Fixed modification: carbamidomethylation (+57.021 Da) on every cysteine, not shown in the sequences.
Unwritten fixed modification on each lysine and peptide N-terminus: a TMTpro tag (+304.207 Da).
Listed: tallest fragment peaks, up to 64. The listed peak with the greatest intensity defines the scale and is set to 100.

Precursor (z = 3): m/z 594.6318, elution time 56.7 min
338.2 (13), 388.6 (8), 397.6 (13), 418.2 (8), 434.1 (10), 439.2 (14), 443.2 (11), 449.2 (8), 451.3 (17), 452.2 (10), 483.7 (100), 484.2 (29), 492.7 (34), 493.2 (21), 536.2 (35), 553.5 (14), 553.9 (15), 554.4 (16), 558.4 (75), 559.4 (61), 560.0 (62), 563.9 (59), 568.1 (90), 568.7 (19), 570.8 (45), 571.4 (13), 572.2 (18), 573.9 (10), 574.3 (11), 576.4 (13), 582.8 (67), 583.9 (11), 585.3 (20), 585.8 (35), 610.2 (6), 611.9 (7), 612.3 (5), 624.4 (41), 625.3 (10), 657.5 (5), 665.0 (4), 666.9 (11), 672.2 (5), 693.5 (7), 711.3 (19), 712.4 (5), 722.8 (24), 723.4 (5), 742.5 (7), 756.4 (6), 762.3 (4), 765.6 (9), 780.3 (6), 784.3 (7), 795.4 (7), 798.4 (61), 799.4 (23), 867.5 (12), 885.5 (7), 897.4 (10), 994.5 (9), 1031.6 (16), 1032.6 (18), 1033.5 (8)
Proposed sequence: FTACTVSSGQTYR
Assignment confidence: near certain
PTMs: only the fixed ones
Formula: C70[13C]7H121N19[15N]2O25S
Mass error: -0.2 ppm
Share of listed intensity explained: 36%
Residues the ladder does not order: F1-T2, A3-C4, S8-Q10, Y12-R13
Fragment ions: 338.2 y2 | 439.2 y3 | 449.2 y8^2 | 483.7 b6-18^2 | 492.7 b6^2 | 536.2 b7^2 | 553.5 b2 | 570.8 b8-18^2 or y10-18^2 | 624.4 y5 or b3 | 711.3 y6 | 712.4 y6 M+1 | 722.8 b11^2 | 756.4 a4 | 784.3 b4 | 795.4 b12-18^2 | 798.4 y7 | 799.4 y7 M+1 | 867.5 b5-18 | 885.5 b5 | 897.4 y8

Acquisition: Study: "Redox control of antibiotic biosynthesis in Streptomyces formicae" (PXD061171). Derived from Streptomyces formicae. Sample conditions: material: whole-cell biomass; medium: SFM agar; time: 5 days growth. The protein sample was treated with trypsin for digestion. Instrument and fragmentation method: Orbitrap Eclipse, CID. MS2 resolution: low (0.5 m/z tolerance).